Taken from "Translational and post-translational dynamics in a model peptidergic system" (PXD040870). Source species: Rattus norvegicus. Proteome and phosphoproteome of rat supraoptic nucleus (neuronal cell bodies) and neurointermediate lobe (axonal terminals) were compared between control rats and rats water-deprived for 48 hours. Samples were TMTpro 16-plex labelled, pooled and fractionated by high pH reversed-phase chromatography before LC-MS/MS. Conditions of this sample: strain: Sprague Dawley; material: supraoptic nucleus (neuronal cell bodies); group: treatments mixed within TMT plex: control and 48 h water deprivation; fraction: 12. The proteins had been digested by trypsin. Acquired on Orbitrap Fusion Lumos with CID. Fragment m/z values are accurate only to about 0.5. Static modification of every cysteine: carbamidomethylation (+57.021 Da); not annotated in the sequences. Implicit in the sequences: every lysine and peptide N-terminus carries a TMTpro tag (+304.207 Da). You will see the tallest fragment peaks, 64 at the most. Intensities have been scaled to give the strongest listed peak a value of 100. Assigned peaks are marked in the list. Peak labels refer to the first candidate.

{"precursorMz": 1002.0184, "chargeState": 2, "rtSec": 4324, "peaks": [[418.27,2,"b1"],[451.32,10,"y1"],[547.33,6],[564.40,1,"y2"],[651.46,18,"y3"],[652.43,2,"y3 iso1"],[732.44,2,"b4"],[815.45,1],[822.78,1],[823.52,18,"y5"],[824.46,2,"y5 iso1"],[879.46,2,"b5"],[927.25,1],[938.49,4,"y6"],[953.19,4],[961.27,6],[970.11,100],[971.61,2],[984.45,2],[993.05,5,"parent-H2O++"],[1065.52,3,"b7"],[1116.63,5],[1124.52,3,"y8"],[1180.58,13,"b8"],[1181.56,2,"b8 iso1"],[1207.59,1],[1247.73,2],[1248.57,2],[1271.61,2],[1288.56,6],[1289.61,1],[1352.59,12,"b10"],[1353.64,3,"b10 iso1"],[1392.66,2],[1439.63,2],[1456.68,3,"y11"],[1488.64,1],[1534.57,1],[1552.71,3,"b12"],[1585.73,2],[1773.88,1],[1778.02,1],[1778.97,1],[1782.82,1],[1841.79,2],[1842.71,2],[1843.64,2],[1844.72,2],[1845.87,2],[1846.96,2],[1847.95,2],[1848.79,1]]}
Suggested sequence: LEGQM(+15.99)GEDGN(+0.98)SIK (prob. 0.98)
Elemental formula: C71[13C]14H141N17[15N]4O31S
Error: +2.4 ppm
Matched intensity: 39%
Backbone bonds with an ion: 9 of 12
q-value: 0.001
From protein: Neural cell adhesion molecule 1 (Ncam1, P13596)
Observed mass: 2002.022 Da
Stretches of unproven order: G3-Q4, G6-E7, G9-N10